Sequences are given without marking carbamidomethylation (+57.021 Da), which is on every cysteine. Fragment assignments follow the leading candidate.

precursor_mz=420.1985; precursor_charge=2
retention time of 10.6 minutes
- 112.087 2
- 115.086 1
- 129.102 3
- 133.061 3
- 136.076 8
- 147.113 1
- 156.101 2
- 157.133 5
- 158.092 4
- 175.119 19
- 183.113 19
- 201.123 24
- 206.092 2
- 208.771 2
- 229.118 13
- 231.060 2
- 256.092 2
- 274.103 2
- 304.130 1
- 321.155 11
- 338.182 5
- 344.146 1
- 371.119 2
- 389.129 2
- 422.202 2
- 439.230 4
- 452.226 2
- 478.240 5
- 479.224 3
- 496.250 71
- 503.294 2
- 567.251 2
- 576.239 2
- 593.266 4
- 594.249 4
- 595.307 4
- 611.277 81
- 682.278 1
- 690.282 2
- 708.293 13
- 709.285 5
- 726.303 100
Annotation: 112.09 [Imm-R-NH3] | 136.08 [Imm-Y] | 158.09 [y1-NH3] | 175.12 [y1] | 201.12 [a2] | 229.12 [b2] | 231.06 [internal-DD] | 256.09 [internal-DGT-H2O] | 274.10 [internal-DGT] | 321.16 [y2-NH3] | 338.18 [y2] | 344.15 [b3] | 389.13 [internal-DDGT] | 422.20 [y3-NH3] | 439.23 [y3] | 478.24 [y4-H2O] | 479.22 [y4-NH3] | 496.25 [y4] | 593.27 [y5-H2O] | 594.25 [y5-NH3] | 611.28 [y5] | 708.29 [y6-H2O] | 726.30 [y6]
Sequences that fit:
#1 LDDGTYR, probability 99%
Elemental formula: C35H54N10O14
Calculated mass: 838.3821 Da
Error: +0.4 ppm
Explained intensity: 86%
Bonds covered: 6 of 6
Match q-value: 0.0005
Source protein: Titin (TTN, Q8WZ42)
Protein positions: 32561-32567
Organism: Homo sapiens
Residues the ladder does not order: none

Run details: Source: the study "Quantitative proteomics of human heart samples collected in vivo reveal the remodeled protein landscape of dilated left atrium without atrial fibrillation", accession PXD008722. The analysed material came from Homo sapiens. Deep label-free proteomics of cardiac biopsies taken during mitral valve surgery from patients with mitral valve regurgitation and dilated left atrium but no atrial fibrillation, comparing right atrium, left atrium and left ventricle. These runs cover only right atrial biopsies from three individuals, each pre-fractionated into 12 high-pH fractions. The sample: material: right atrium biopsy; clinical group: mitral valve regurgitation; fraction: 5. Peptides were generated by digestion with trypsin. Note that the data were acquired on Q Exactive with HCD fragmentation.